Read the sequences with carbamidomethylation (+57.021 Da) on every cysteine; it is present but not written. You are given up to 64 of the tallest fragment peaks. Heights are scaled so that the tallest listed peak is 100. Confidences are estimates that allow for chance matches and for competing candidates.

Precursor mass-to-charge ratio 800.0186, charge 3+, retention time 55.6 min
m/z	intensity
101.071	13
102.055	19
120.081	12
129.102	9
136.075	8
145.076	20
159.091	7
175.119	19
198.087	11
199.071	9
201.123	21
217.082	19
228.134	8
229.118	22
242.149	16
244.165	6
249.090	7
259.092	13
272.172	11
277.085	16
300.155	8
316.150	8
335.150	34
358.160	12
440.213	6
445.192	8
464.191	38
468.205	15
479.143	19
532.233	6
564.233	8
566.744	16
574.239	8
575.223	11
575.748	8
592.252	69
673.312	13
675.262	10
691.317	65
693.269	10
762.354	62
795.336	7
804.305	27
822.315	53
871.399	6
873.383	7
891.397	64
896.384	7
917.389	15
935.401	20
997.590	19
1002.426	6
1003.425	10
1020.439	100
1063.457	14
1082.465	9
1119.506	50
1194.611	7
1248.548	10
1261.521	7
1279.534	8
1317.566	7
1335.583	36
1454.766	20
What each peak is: imm Q at 101.071 | imm E at 102.055 | y1 at 175.119 | int(ES-H2O) at 199.071 | int(DL-CO) at 201.123 | int(ES) at 217.082 | int(VQ) at 228.134 | int(DL) at 229.118 | int(LQ) at 242.149 | a2 at 249.090 | int(EE) at 259.092 | b2 at 277.085 | int(EAV) at 300.155 | int(SDL) at 316.150 | y2 at 335.150 | int(EVE) at 358.160 | int(ESDL) at 445.192 | y3 at 464.191 | b4 at 479.143 | y4-H2O at 574.239 | y4-NH3 at 575.223 | y4 at 592.252 | y5-H2O at 673.312 | b6-H2O at 675.262 | y5 at 691.317 | b6 at 693.269 | y6 at 762.354 | b7-H2O at 804.305 | b7 at 822.315 | b8-CH4SO at 871.399 | y7-H2O at 873.383 | y7 at 891.397 | b8-H2O at 917.389 | b8 at 935.401 | y8-H2O at 1002.426 | y8 at 1020.439 | b9 at 1063.457 | y9 at 1119.506 | y10 at 1248.548 | b11-H2O at 1261.521 | b11 at 1279.534 | y11-H2O at 1317.566 | y11 at 1335.583
Likeliest peptide: M(ox)ESDLTQ(deam)LQSEVEEAVQECR
Certainty: 99%
Lower-ranked matches: n/a
Modifications: oxidation on M1 and deamidation on Q7
Formula: C95H156N26O42S2
Calculated mass: 2397.0312 Da
Backbone bonds with an ion: 16 of 19
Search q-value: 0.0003
From protein: Myosin-6 (MYH6, P13533)
Position in protein: 1732-1751
Protein's organism: Homo sapiens
Precursor neutral mass: 2397.034 Da

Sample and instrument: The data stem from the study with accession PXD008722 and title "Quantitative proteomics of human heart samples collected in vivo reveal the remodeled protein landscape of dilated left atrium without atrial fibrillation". The specimen is from Homo sapiens. Sample details: material: right atrium biopsy; clinical group: mitral valve regurgitation; fraction: 1. Protein cleavage by trypsin. Instrument: Q Exactive (fragmentation by HCD).